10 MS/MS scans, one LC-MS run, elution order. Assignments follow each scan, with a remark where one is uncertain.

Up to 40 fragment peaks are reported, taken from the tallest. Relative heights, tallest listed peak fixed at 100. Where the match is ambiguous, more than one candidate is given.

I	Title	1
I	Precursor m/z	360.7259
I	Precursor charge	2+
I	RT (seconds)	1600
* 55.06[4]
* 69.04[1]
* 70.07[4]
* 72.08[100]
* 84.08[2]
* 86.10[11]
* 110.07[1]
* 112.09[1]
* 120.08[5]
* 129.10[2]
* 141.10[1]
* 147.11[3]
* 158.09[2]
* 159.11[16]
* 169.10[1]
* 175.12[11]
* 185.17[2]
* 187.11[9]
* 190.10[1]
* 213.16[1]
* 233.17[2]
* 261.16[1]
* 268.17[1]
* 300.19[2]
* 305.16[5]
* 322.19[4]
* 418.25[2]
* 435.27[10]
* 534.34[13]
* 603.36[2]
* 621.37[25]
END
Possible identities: no confident match
Precursor neutral mass: 719.437 Da

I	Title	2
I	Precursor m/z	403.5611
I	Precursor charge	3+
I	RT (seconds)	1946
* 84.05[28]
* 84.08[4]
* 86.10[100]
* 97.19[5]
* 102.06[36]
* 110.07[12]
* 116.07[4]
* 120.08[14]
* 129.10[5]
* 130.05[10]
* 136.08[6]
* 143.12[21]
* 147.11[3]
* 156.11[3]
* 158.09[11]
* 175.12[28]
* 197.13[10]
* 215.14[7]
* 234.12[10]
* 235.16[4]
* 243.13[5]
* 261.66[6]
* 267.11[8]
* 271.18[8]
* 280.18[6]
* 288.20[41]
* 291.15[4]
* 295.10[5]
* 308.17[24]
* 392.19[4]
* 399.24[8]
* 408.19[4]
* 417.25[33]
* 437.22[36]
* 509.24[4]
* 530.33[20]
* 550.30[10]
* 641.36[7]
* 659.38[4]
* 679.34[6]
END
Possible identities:
- [Carbamidomethyl]-LHELEIELR	60%
- LH[Carbamidomethyl]ELEIELR	15%
Precursor neutral mass: 1207.661 Da
Peaks accounted for for the first candidate:
84.05,immonium E-H2O
86.10,immonium L/I
102.06,immonium E
110.07,immonium H
143.12,a1
158.09,y1-NH3
175.12,y1
215.14,int. EL-CO
243.13,int. EL
267.11,int. HE
271.18,y2-NH3
280.18,a2
288.20,y2
308.17,b2
399.24,y3-H2O
417.25,y3
437.22,b3
509.24,int. HELE
530.33,y4
550.30,b4
641.36,y5-H2O
659.38,y5
679.34,b5

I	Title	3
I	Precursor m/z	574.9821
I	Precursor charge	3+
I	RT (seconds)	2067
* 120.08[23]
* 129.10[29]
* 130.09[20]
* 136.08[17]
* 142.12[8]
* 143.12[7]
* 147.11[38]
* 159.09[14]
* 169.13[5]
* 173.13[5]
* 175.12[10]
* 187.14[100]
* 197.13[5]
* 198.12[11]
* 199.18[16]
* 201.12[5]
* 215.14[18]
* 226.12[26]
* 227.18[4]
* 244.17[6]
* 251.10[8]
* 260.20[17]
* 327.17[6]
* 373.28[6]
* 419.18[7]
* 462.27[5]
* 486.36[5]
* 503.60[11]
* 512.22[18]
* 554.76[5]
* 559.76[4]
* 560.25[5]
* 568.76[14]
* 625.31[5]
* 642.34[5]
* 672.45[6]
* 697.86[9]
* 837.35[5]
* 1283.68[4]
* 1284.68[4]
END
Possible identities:
- TIPQTSNDGHWIIIK	75%
Precursor neutral mass: 1721.924 Da
Peaks accounted for:
129.10,y1-H2O
130.09,y1-NH3
147.11,y1
159.09,immonium W
187.14,y3²⁺
197.13,b2-H2O
198.12,int. PQ-CO
199.18,int. II-CO
215.14,b2
226.12,int. PQ
227.18,int. II
260.20,y2
327.17,int. PQT
373.28,y3
486.36,y4
503.60,y13³⁺
642.34,y11²⁺
672.45,y5
697.86,y12-NH3²⁺
1283.68,y11
1284.68,y11 isotope

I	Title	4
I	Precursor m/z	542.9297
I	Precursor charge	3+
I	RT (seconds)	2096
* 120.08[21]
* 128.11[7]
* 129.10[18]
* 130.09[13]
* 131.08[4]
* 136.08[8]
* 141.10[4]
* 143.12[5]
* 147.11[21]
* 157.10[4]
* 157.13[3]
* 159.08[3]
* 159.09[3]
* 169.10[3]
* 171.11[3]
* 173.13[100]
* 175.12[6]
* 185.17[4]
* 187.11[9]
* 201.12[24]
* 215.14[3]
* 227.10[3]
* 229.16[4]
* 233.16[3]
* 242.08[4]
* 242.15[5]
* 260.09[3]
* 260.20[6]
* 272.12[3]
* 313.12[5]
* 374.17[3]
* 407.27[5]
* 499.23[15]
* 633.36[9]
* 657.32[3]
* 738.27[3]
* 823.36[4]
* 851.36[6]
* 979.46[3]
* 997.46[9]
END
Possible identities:
- SIVGDSAPAGDPEFIK + an aluminium ion in place of three protons (+23.958 Da) (site open)	40%
Precursor neutral mass: 1625.767 Da
Peaks accounted for:
120.08,immonium F
129.10,y1-H2O
130.09,y1-NH3
131.08,int. SA-CO
141.10,int. AP-CO
147.11,y1
157.10,int. VG
159.08,int. SA
169.10,int. AP
173.13,a2
201.12,b2
227.10,int. PE
242.08,int. GDS-H2O
260.09,int. GDS
260.20,y2
272.12,int. VGD
374.17,int. PEF
407.27,y3
499.23,y9²⁺
633.36,y5
979.46,y9-H2O
997.46,y9

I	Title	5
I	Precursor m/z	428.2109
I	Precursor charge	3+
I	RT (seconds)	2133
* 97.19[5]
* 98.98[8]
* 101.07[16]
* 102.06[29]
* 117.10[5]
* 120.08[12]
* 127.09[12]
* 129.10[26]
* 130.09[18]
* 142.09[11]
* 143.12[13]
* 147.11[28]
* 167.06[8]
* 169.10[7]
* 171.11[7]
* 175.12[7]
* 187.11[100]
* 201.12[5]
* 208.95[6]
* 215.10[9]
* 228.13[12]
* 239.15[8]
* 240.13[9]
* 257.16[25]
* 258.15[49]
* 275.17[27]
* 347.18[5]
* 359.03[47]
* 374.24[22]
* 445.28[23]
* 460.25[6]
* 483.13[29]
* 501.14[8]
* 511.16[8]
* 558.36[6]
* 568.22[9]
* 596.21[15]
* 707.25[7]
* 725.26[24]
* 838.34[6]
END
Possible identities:
- DVEDLELAVQK plus an aluminium ion in place of three protons (+23.958 Da), site not determined	90%
Precursor neutral mass: 1281.611 Da
Peaks accounted for:
101.07,immonium Q
102.06,immonium E
129.10,y1-H2O
130.09,y1-NH3
143.12,int. AV-CO
147.11,y1
171.11,int. AV
187.11,a2
215.10,b2
228.13,int. VQ
257.16,y2-H2O
258.15,y2-NH3
275.17,y2
374.24,y3
445.28,y4
483.13,b4
511.16,int. E[Cation:Al]DLE
558.36,y5
568.22,a5
596.21,b5
707.25,b6-H2O
725.26,b6
838.34,b7

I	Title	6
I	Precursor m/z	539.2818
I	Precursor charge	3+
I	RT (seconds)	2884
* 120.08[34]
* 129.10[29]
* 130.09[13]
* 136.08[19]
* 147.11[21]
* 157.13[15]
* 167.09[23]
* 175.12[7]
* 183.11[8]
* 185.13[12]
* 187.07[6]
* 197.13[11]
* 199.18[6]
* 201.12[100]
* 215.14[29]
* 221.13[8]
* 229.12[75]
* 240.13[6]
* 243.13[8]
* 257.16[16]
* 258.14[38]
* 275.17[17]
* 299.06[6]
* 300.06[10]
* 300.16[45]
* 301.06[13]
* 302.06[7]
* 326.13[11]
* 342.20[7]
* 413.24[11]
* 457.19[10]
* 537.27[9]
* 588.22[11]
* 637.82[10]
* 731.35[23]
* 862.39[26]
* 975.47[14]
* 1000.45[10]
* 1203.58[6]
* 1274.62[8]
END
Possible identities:
- VEIADLIMH[Carbamidomethyl]FDQK	75%
Precursor neutral mass: 1614.824 Da
Peaks accounted for:
120.08,immonium F
129.10,y1-H2O
130.09,y1-NH3
147.11,y1
157.13,int. IA-CO
185.13,int. IA
187.07,int. AD
201.12,a2
215.14,int. EI-CO
229.12,b2
243.13,int. EI
257.16,y2-H2O
258.14,y2-NH3
275.17,y2
300.16,int. IAD
326.13,int. MH[Carbamidomethyl]
342.20,b3
413.24,b4
457.19,int. H[Carbamidomethyl]FD
537.27,y4
588.22,int. MH[Carbamidomethyl]FD
637.82,y10²⁺
731.35,y5
862.39,y6
975.47,y7
1203.58,y9
1274.62,y10

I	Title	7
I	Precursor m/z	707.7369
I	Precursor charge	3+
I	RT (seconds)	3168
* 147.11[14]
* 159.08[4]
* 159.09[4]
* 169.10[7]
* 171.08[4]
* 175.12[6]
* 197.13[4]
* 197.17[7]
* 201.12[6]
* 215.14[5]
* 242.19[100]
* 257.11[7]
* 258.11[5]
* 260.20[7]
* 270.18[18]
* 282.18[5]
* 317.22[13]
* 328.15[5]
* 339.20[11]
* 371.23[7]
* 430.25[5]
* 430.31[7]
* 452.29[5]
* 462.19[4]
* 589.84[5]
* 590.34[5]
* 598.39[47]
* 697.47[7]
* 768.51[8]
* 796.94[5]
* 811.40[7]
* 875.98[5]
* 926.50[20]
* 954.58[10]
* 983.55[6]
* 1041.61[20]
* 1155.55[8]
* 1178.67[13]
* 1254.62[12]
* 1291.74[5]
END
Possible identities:
- [Carbamidomethyl]-VLTSASDVLHSWAVPALGIK	70%
Precursor neutral mass: 2120.189 Da
Peaks accounted for:
147.11,y1
159.08,int. SA
159.09,immonium W
169.10,int. PA
197.13,int. VP
215.14,int. LT
242.19,a2
260.20,y2
270.18,b2
282.18,int. PAL
317.22,y3
339.20,int. AVPA
371.23,b3
430.31,y4
452.29,int. PALGI
589.84,y11²⁺
590.34,y11²⁺ isotope
598.39,y6
697.47,y7
768.51,y8
796.94,y15²⁺
875.98,y17²⁺
926.50,y18²⁺
954.58,y9
1041.61,y10
1178.67,y11
1291.74,y12

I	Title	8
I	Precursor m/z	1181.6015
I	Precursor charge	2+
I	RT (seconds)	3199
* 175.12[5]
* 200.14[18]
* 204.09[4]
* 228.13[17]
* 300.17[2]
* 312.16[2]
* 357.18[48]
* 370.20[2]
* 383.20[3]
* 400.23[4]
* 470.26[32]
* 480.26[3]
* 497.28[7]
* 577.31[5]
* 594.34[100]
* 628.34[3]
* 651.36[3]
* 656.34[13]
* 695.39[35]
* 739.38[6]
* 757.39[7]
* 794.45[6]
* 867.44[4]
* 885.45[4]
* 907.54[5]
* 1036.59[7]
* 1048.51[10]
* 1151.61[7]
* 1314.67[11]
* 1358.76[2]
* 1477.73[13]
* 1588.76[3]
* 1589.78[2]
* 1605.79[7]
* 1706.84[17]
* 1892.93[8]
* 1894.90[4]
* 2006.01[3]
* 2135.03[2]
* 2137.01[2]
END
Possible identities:
- [Carbamidomethyl]-AVELWTQYYDELVTPPPQR	75%
Precursor neutral mass: 2361.188 Da
Peaks accounted for:
175.12,y1
200.14,a2
228.13,b2
300.17,int. LW
357.18,b3
383.20,y3-NH3
400.23,y3
470.26,b4
480.26,y4-NH3
497.28,y4
577.31,y5-NH3
594.34,y5
656.34,b5
695.39,y6
757.39,b6
794.45,y7
867.44,b7-H2O
885.45,b7
907.54,y8
1036.59,y9
1048.51,b8
1151.61,y10
1314.67,y11
1477.73,y12
1588.76,y13-NH3
1605.79,y13
1706.84,y14
1892.93,y15
2006.01,y16

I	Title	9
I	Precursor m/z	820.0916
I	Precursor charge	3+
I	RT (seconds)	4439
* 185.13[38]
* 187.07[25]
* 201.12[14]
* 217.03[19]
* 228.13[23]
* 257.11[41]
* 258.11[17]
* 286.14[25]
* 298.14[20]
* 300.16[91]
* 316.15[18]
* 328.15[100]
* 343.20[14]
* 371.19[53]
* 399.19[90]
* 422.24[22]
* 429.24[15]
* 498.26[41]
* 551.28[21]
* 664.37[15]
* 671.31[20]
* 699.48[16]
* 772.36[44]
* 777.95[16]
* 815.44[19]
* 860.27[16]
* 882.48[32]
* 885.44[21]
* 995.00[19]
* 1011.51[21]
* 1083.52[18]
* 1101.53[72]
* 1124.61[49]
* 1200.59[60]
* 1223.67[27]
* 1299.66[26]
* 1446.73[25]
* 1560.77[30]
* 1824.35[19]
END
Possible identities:
- AIDAVESVINFVVSEITGGDH[Carbamidomethyl]TK	65%
- AIDAVESVINFVVSEITGGD[Carbamidomethyl]HTK	5%
Precursor neutral mass: 2457.253 Da
Peaks accounted for for the first candidate:
185.13,b2
187.07,int. DA
228.13,int. IN
286.14,int. DAV
298.14,int. VES-H2O
300.16,b3
316.15,int. VES
343.20,a4
371.19,b4
671.31,y6
772.36,y7
885.44,y8
995.00,y18²⁺
1101.53,y10
1200.59,y11
1299.66,y12
1446.73,y13
1560.77,y14

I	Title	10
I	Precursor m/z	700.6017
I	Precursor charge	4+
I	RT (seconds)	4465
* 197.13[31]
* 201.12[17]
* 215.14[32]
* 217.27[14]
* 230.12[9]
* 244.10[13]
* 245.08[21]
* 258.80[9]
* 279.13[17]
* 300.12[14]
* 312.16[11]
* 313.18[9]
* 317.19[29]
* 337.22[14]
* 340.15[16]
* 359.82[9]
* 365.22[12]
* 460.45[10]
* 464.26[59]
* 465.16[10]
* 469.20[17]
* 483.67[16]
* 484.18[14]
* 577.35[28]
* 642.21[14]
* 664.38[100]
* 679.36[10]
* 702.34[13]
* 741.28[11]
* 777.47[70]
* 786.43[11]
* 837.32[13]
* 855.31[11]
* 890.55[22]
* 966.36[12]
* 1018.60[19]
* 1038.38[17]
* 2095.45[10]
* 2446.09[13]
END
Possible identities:
- ELDEMVNEAPGPINFTQLLSLFAAR, carrying an aluminium ion in place of three protons (+23.958 Da) at an undetermined site	40%
Precursor neutral mass: 2798.378 Da
Peaks accounted for:
201.12,int. LS
230.12,int. TQ
244.10,int. NE
245.08,int. DE
317.19,y3
365.22,int. PGPI
464.26,y4
577.35,y5
642.21,b5
664.38,y6
741.28,b6
777.47,y7
855.31,b7
890.55,y8
966.36,b8-H2O
1018.60,y9
1038.38,b9-NH3

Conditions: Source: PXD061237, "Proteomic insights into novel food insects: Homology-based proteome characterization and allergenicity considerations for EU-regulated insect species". Dried whole insects milled to powder; heterogeneous phase digestion with trypsin after TCEP reduction and IAA alkylation; nano-HPLC C18 (short 12 min or long 92 min gradient), Q Exactive DDA top 10. Conditions of this sample: material: dried whole insect powder. The protein sample was treated with trypsin for digestion. The instrument in this experiment was Q Exactive HF.